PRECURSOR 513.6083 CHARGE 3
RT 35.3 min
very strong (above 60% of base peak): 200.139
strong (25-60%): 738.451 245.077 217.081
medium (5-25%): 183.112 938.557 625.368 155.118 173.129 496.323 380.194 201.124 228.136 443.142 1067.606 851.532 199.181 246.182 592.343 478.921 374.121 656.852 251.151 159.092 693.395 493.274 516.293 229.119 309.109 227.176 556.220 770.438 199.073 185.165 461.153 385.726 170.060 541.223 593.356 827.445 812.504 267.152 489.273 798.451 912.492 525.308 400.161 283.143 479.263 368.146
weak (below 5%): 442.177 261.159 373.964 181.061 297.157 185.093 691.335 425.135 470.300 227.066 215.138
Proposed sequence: NIDEESILEHLVK
Confidence: 99%
Other contenders: none found
Theoretical neutral mass: 1537.7988 Da
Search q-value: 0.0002
Precursor neutral mass: 1537.803 Da
Order not shown by the fragments: N1-I2, D3-E4, H10-L11, V12-K13
Assignments: a2 at 200.14; b2 at 228.14; y2 at 246.18; internal-DEE at 374.12; internal-LEH at 380.19; internal-DEES at 461.15; internal-EHLV at 479.26; internal-ILEH at 493.27; y4 at 496.32; y9-H2O^2 at 525.31; y5 at 625.37; y6 at 738.45; y7 at 851.53; y8 at 938.56; y9 at 1067.61

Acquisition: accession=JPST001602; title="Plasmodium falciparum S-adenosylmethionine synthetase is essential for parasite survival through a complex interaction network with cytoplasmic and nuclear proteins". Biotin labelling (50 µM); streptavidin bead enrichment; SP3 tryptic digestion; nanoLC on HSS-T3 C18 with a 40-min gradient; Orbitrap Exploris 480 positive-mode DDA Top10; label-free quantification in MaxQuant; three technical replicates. The protein sample was treated with trypsin for digestion. Method used for fragmentation: HCD.